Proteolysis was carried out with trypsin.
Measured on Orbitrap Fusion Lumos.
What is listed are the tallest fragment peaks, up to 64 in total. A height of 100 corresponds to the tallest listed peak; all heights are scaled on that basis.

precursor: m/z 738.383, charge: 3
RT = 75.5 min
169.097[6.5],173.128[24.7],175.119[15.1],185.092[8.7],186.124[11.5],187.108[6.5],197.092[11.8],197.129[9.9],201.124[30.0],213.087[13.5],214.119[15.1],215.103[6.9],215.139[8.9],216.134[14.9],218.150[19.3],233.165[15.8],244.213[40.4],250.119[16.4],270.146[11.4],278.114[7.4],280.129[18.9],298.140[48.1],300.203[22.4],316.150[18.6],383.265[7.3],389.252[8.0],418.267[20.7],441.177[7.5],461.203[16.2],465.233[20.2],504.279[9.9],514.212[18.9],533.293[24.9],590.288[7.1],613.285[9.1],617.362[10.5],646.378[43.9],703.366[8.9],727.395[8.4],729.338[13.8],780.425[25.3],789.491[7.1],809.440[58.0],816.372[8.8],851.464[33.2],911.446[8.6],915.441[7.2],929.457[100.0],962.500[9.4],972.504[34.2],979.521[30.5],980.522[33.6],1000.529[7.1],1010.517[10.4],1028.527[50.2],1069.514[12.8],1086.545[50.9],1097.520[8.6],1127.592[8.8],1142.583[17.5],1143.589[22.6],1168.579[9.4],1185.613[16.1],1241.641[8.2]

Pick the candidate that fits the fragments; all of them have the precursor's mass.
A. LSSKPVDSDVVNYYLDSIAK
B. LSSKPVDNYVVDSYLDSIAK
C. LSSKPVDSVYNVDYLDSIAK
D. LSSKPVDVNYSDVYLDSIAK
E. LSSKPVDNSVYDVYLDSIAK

Answer: A

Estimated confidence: near certain, 99%
Annotation:
218.150: y2+
418.267: y4+
533.293: y5+
646.378: y6+
809.440: y7+
972.504: y8+
1086.545: y9+
1185.613: y10+
201.124: b2+
727.395: b7+
929.457: b9+
465.233: b9++
1028.527: b10+
1127.592: b11+
1241.641: b12+
1069.514: y9-NH3+
1168.579: y10-NH3+
270.146: b3-H2O+
911.446: b9-H2O+
1010.517: b10-H2O+
173.128: a2+
1000.529: a10+
186.124: internal-VN-CO
187.108: internal-VD-CO
197.129: internal-PV
214.119: internal-VN
215.103: internal-VD
216.134: internal-SK
250.119: internal-NY-CO
278.114: internal-NY
298.140: internal-LDS-H2O
316.150: internal-LDS
441.177: internal-NYY
514.212: internal-PVDSD
613.285: internal-PVDSDV